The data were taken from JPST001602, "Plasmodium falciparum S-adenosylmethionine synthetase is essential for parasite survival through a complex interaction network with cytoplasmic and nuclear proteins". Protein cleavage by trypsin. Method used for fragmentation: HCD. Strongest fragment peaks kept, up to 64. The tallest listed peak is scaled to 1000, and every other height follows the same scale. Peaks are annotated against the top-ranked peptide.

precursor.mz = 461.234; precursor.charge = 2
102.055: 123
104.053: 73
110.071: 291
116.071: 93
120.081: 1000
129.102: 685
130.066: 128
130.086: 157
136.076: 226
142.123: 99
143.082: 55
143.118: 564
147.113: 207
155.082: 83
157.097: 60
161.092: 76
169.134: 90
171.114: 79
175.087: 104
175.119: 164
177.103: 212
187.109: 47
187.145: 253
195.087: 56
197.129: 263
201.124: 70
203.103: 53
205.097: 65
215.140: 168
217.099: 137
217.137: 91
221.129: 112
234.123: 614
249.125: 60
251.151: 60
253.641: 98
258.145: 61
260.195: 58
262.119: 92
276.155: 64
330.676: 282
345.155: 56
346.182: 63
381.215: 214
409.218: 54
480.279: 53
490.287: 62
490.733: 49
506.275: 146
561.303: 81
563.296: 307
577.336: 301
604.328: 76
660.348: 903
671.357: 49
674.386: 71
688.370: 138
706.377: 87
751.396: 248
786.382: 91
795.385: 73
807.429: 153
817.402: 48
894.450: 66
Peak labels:
| m/z | ion |
|---|---|
| 175.119 | y(1) |
| 409.218 | y(3) |
| 506.275 | y(4) |
| 253.641 | y(4)²⁺ |
| 563.296 | y(5) |
| 660.348 | y(6) |
| 330.676 | y(6)²⁺ |
| 807.429 | y(7) |
| 262.119 | b(2) |
| 234.123 | a(2) |
| 120.081 | imm(F) |
Call: NFPGPFSR
Reliability: 99%
Chemical formula: C43H60N12O11
Calculated mass: 920.4505 Da
Matched intensity: 36%
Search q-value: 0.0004